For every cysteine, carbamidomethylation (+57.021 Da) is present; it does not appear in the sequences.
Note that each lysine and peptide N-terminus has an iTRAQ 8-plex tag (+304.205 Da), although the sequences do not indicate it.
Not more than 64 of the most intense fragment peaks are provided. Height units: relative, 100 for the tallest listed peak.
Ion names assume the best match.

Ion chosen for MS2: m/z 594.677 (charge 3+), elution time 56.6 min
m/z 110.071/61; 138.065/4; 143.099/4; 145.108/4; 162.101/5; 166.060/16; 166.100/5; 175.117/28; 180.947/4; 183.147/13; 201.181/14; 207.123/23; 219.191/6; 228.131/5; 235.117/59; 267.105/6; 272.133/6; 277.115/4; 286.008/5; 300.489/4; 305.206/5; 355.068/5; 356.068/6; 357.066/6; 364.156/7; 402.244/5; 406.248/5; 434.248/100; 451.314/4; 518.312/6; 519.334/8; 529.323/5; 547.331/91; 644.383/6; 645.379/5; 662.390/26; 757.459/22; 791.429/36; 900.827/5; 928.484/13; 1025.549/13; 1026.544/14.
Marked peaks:
mz,ion
110.071,immonium H
175.117,y1
207.123,internal-PH-CO
228.131,internal-LN
235.117,internal-PH
267.105,internal-HE
272.133,y2-NH3
277.115,internal-EF
364.156,internal-PHE
402.244,y3
406.248,a1
434.248,b1
519.334,a2
529.323,b2-H2O
547.331,b2
644.383,b3
662.390,y5
757.459,b4
791.429,y6
928.484,y7
1025.549,y8
1026.544,y8 isotope
Assignment: EIPLPHEFILNR - very strong
PTMs: only the fixed ones
Chemical formula: C76[13C]7H132N21[15N]O21
Share of listed intensity explained: 81%
Cleavages seen: 9 of 11
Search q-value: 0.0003
Precursor neutral mass: 1781.009 Da

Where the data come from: Cleaved with trypsin. These are HCD spectra acquired on Q Exactive HF.